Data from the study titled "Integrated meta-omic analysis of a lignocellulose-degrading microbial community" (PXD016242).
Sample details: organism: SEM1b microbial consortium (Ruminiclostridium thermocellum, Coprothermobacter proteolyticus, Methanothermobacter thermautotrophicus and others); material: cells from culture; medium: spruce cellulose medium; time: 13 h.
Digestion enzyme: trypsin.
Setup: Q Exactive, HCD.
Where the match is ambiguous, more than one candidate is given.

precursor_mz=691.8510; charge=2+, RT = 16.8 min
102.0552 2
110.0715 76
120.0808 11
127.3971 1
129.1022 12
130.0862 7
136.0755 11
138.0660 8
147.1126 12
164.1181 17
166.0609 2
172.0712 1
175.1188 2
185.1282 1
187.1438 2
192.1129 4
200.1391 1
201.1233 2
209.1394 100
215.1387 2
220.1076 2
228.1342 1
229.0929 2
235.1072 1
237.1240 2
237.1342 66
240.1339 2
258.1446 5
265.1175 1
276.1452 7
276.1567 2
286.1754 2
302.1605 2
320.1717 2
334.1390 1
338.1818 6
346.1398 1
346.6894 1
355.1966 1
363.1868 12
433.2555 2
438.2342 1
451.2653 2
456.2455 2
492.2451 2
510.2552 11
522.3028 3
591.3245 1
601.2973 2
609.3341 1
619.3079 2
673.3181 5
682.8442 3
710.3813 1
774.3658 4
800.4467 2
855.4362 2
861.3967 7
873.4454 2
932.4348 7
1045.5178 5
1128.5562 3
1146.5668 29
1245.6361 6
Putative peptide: HVTLASTYFSEK (confident)
Modified residues: none; Molecular formula: C63H95N15O20; Bond coverage: 11 of 11; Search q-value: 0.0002; Species: Coprothermobacter proteolyticus; Precursor neutral mass: 1381.687 Da; Order not shown by the fragments: none
Ions assigned: {"102.0552": "imm E", "110.0715": "imm H", "120.0808": "imm F", "129.1022": "y1-H2O", "130.0862": "y1-NH3", "136.0755": "imm Y", "147.1126": "y1", "185.1282": "LA internal", "187.1438": "TL-CO internal", "201.1233": "VT internal", "209.1394": "a2", "215.1387": "TL internal", "235.1072": "FS internal", "237.1240": "TY-CO internal", "237.1342": "b2", "258.1446": "y2-H2O", "265.1175": "TY internal", "276.1567": "y2", "286.1754": "TLA internal", "320.1717": "b3-H2O", "338.1818": "b3", "346.6894": "b7-H2O++", "363.1868": "y3", "433.2555": "b4-H2O", "451.2653": "b4", "492.2451": "y4-H2O", "510.2552": "y4", "522.3028": "b5", "591.3245": "b6-H2O", "609.3341": "b6", "673.3181": "y5", "682.8442": "precursor-H2O++", "710.3813": "b7", "774.3658": "y6", "855.4362": "b8-H2O", "861.3967": "y7", "873.4454": "b8", "932.4348": "y8", "1045.5178": "y9", "1128.5562": "y10-H2O", "1146.5668": "y10", "1245.6361": "y11"}